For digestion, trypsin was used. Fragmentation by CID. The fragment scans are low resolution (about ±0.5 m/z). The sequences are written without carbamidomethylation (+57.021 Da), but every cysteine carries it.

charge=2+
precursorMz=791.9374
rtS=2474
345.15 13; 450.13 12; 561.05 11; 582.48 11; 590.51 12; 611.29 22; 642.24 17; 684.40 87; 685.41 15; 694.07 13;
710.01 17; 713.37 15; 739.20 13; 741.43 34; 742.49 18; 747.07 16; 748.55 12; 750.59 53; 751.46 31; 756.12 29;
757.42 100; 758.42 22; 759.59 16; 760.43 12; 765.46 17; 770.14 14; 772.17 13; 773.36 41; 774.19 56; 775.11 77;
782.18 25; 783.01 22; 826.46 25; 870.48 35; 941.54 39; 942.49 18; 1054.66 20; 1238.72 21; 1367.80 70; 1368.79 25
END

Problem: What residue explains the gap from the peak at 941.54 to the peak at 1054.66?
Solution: The spacing comes out at 113.12. That corresponds to leucine or isoleucine (L/I), residue mass 113.08.

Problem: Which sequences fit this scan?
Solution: SKPSEIALPVTDPTK
Confidence: 0.99

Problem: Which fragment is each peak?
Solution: {"345.15": "y(3)", "642.24": "b(6)", "684.40": "y(13)++", "713.37": "b(7)", "748.55": "y(14)++", "757.42": "y(7)", "758.42": "y(7) M+1", "826.46": "b(8)", "870.48": "y(8)", "941.54": "y(9)", "942.49": "y(9) M+1", "1054.66": "y(10)", "1238.72": "b(12)", "1367.80": "y(13)", "1368.79": "y(13) M+1"}